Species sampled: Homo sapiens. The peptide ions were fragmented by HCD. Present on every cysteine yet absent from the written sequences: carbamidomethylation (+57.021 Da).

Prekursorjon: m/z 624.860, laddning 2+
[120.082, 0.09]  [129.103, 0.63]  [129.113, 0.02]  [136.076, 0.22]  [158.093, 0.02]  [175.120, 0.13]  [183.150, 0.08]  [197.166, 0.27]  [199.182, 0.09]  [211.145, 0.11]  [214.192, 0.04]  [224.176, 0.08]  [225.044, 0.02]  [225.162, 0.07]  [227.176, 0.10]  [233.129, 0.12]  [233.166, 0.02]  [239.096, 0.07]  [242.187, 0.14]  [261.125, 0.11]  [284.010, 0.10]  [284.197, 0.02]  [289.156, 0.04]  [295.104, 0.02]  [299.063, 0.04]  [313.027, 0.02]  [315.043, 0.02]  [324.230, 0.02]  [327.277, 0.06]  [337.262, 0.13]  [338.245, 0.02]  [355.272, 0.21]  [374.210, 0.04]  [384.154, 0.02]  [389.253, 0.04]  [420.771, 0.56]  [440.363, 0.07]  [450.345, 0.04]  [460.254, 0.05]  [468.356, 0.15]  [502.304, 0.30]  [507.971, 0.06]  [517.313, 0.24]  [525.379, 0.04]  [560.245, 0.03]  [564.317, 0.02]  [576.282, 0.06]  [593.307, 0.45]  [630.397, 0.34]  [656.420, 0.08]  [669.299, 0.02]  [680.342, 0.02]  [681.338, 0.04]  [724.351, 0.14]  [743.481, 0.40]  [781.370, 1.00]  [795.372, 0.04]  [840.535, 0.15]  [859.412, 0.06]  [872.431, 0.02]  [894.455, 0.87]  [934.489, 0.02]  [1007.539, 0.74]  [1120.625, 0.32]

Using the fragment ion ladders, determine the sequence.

A precursor at m/z 624.860 with charge 2+ means a neutral mass of 1247.705 Da.

Here is the y series, read from the C-terminus and starting from water plus a proton (19.018):
y1 175.120: +156.102 = R
y? 593.307: +418.187 = an unassigned stretch
y? 724.351: +131.044 = M
y? 781.370: +57.019 = G
y? 894.455: +113.085 = L/I
y? 1007.539: +113.084 = L/I
y? 1120.625: +113.086 = L/I
Spacing between the final y ion and MH+: 128.09 = K

For the b series, read from the N-terminus and start from a proton (1.007):
b2 242.187: +241.180 = a gap (could be K + L/I, in either order)
b3 355.272: +113.085 = L/I
b4 468.356: +113.084 = L/I
b5 525.379: +57.023 = G
b6 656.420: +131.041 = M

That gives KLLLGM{418.187}R; these steps do not settle the rest. Each L may be isoleucine.

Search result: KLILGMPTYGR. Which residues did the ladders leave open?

PTYG weighs 418.185, for the gap of 418.187.
The peptide's calculated mass is 1247.706 Da.

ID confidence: probable
Peak assignments: 129.113 -> immonium R, 136.076 -> immonium Y, 158.093 -> y1-NH3, 175.120 -> y1, 199.182 -> int. LI-CO, 214.192 -> a2, 224.176 -> b2-H2O, 225.162 -> b2-NH3, 227.176 -> int. LI, 242.187 -> b2, 284.197 -> int. ILG, 327.277 -> a3, 337.262 -> b3-H2O, 338.245 -> b3-NH3, 355.272 -> b3, 440.363 -> a4, 450.345 -> b4-H2O, 468.356 -> b4, 525.379 -> b5, 576.282 -> y5-NH3, 593.307 -> y5, 656.420 -> b6, 724.351 -> y6, 781.370 -> y7, 894.455 -> y8, 1007.539 -> y9, 1120.625 -> y10